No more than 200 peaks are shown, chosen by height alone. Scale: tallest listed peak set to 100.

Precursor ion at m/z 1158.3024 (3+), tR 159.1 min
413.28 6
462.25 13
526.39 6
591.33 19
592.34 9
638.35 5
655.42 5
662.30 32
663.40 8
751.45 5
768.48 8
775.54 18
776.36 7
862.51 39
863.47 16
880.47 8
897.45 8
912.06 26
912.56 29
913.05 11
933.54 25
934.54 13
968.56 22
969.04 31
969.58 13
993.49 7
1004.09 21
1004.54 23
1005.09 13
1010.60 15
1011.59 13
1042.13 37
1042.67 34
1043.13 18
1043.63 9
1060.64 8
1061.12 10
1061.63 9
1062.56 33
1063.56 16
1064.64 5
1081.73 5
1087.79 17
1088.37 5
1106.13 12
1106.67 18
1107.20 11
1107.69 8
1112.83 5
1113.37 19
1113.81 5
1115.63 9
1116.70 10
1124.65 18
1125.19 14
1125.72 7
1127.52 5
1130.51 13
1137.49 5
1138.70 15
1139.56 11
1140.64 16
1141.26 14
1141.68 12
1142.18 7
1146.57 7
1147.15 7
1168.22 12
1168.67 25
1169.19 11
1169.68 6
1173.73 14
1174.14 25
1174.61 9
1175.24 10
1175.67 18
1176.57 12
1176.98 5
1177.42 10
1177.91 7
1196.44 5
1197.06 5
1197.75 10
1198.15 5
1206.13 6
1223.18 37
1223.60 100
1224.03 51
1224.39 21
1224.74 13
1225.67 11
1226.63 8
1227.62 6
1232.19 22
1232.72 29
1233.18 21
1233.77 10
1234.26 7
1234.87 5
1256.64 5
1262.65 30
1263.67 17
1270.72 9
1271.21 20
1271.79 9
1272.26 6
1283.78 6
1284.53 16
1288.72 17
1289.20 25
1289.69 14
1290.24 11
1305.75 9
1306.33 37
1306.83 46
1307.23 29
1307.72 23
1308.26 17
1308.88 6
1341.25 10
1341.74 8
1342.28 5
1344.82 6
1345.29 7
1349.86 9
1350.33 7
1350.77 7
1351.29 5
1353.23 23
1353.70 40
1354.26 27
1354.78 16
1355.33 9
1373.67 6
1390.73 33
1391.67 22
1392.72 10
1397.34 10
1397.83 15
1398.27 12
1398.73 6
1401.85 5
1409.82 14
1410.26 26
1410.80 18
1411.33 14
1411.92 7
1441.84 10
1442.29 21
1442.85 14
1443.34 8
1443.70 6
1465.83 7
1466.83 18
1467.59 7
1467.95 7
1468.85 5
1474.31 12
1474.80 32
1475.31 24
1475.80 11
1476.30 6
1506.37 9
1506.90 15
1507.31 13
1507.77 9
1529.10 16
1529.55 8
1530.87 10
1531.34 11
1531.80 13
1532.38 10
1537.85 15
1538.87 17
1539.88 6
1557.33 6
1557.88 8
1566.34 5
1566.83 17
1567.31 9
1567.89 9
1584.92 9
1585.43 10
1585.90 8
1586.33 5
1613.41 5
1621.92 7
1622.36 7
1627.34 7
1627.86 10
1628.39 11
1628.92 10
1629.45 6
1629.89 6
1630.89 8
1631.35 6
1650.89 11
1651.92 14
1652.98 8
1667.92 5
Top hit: NVQALEIELQSQLALK[+304.2054]QSLEASLAETEGR
Reliability: high, 99%
Mods: an iTRAQ 8-plex tag on K16
Molecular formula: C142[13C]7H254N41[15N]O52
Matched intensity: 35%
Backbone bonds with an ion: 22 of 28
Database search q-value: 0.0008
Observed mass: 3471.885 Da
Interpreted peaks: b4 413.28; y4 462.25; b5 526.39; y5 591.33; y5 M+1 592.34; b6-NH3 638.35; b6 655.42; y6 662.30; y6 M+1 663.40; b7-NH3 751.45; b7 768.48; y7 775.54; y7 M+1 776.36; y8 862.51; y8 M+1 863.47; b8-NH3 880.47; b8 897.45; y14²⁺ 912.06; y9 933.54; y9 M+1 934.54; y15²⁺ 968.56; y16²⁺ 1004.09; b9 1010.60; b16²⁺ 1042.13; y17²⁺ 1060.64; y10 1062.56; y10 M+1 1063.56; b17²⁺ 1106.13; y18²⁺ 1124.65; b10 1138.70; b10 M+1 1139.56; y19²⁺ 1168.22; y11 1175.67; y11 M+1 1176.57; y20-H2O²⁺ 1223.18; y20²⁺ 1232.19; y12 1262.65; y12 M+1 1263.67; b20²⁺ 1270.72; y21²⁺ 1288.72; b21²⁺ 1306.33; b22²⁺ 1349.86; y22²⁺ 1353.23; b12 1353.70; y13-NH3 1373.67; y13 1390.73; y13 M+1 1391.67; y23²⁺ 1409.82; b24²⁺ 1441.84; b13 1466.83; y24²⁺ 1474.31; b25²⁺ 1506.37; y25²⁺ 1530.87; b14 1537.85; b14 M+1 1538.87; b15 1650.89; b15 M+1 1651.92

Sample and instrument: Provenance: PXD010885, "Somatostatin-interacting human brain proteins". Sample: Homo sapiens. The sample: material: brain frontal lobe extract; clinical group: non-dementia postmortem; extract: streptavidin affinity capture eluate with biotinylated somatostatin peptide baits; mixed baits: SST28, SST14, SST14Δ7–10 control. Peptides were generated by digestion with trypsin. Run on Orbitrap Fusion ETD, fragmented with CID. Low-resolution MS/MS; allow 0.5 m/z on fragment masses.